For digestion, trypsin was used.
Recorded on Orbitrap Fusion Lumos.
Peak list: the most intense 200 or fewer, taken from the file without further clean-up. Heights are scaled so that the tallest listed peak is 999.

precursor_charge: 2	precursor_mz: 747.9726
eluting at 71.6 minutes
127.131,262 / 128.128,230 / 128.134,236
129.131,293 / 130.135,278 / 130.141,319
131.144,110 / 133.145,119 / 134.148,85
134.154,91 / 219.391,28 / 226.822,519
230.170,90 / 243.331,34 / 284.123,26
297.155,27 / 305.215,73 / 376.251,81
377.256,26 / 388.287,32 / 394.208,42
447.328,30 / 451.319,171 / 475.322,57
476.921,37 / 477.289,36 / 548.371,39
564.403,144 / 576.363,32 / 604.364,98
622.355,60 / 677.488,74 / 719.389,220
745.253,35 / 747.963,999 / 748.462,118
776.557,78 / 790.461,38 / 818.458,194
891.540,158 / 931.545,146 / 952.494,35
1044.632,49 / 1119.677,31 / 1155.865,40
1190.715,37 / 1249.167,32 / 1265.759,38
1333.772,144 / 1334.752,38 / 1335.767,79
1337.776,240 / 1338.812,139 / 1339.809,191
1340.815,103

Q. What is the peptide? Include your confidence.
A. [TMTpro]-AVQ[Deamidated]DVILK[TMTpro] - 0.99

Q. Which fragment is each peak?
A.
tag reporter	127.13
tag reporter	128.13
tag reporter	128.13
tag reporter	129.13
tag reporter	130.14
tag reporter	130.14
tag reporter	131.14
tag reporter	133.15
tag reporter	134.15
tag reporter	134.15
cleaved tag	305.22
b1	376.25
b1 M+1	377.26
a2	447.33
y1	451.32
b2	475.32
y2	564.40
a3	576.36
b3	604.36
y3	677.49
b4	719.39
y4	776.56
a5	790.46
b5	818.46
b6	931.55
b7	1044.63